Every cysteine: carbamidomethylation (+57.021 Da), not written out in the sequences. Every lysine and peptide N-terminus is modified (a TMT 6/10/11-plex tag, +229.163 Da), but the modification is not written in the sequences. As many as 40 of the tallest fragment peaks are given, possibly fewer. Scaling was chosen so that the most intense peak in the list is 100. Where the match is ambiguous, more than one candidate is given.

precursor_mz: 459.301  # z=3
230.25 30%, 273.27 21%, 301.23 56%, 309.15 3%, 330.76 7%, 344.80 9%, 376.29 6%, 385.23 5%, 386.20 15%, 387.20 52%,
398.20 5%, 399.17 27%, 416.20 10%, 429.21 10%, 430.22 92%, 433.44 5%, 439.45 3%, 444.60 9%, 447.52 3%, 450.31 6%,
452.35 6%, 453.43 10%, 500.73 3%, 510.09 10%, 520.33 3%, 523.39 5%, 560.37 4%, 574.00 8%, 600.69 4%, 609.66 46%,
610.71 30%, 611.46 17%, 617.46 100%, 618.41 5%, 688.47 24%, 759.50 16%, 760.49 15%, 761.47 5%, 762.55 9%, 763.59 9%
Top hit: TKAPSGK
Confidence in the match: 0.99
Modifications: only the fixed ones | Intensity explained: 30% | Bond coverage: 5 of 6 | Precursor neutral mass: 1374.881 Da | Cleavage: one end was not made by the enzyme | Residues the ladder does not order: K2-A3
Fragment assignments:
230.25 30% <unknown>, 273.27 21% <unknown>, 301.23 56% <unknown>, 309.15 3% <y_4²⁺>, 330.76 7% <unknown>, 344.80 9% <y_5²⁺ or b_2²⁺>, 376.29 6% <y_1>, 385.23 5% <unknown>, 386.20 15% <unknown>, 387.20 52% <unknown>,
398.20 5% <unknown>, 399.17 27% <unknown>, 416.20 10% <y_2-NH3>, 429.21 10% <b_4²⁺>, 430.22 92% <unknown>, 433.44 5% <y_2>, 439.45 3% <unknown>, 444.60 9% <unknown>, 447.52 3% <unknown>, 450.31 6% <unknown>,
452.35 6% <unknown>, 453.43 10% <precursor-H2O³⁺>, 500.73 3% <b_6²⁺>, 510.09 10% <unknown>, 520.33 3% <y_3>, 523.39 5% <y_6²⁺>, 560.37 4% <unknown>, 574.00 8% <unknown>, 600.69 4% <unknown>, 609.66 46% <unknown>,
610.71 30% <unknown>, 611.46 17% <unknown>, 617.46 100% <y_4>, 618.41 5% <y_4 M+1>, 688.47 24% <b_2 or y_5>, 759.50 16% <b_3>, 760.49 15% <unknown>, 761.47 5% <unknown>, 762.55 9% <unknown>, 763.59 9% <unknown>

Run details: The sample comes from Homo sapiens. Sample details: run type: fraction series; strain: Jurkat; material: cells; health: T-cell acute lymphoblastic leukemia cell line; time: 4 hours; tmt channels: vehicle (DMSO) x3, ALV1 1 µM, ALV2 1 µM; fraction: 15. The protein sample was treated with trypsin for digestion. Recorded with CID fragmentation (instrument: Orbitrap Fusion Lumos). Low-resolution MS/MS; allow 0.5 m/z on fragment masses.